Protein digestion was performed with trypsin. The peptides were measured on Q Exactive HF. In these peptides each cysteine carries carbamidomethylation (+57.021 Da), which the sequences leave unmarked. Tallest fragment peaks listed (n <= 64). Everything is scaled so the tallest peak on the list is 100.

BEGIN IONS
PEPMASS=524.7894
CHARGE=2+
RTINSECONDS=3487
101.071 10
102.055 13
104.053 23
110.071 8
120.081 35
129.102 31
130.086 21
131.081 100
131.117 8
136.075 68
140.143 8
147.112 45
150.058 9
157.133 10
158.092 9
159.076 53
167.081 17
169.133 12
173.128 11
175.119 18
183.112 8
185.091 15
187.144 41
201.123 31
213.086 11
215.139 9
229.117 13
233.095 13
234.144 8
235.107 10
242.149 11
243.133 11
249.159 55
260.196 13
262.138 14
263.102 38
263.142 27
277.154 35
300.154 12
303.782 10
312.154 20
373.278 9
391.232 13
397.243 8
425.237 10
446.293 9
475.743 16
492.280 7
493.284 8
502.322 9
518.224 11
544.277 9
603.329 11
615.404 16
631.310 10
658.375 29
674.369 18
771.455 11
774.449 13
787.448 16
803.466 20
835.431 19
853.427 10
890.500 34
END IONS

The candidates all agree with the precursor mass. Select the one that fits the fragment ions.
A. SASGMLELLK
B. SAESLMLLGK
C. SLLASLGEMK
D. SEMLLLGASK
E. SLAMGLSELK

The answer is A.

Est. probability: 0.99
Assigned peaks: 102.055 [immonium E], 104.053 [immonium M], 129.102 [y1-H2O], 130.086 [y1-NH3], 131.081 [a2], 147.112 [y1], 159.076 [b2], 260.196 [y2], 373.278 [y3], 502.322 [y4], 615.404 [y5], 803.466 [y7], 890.500 [y8]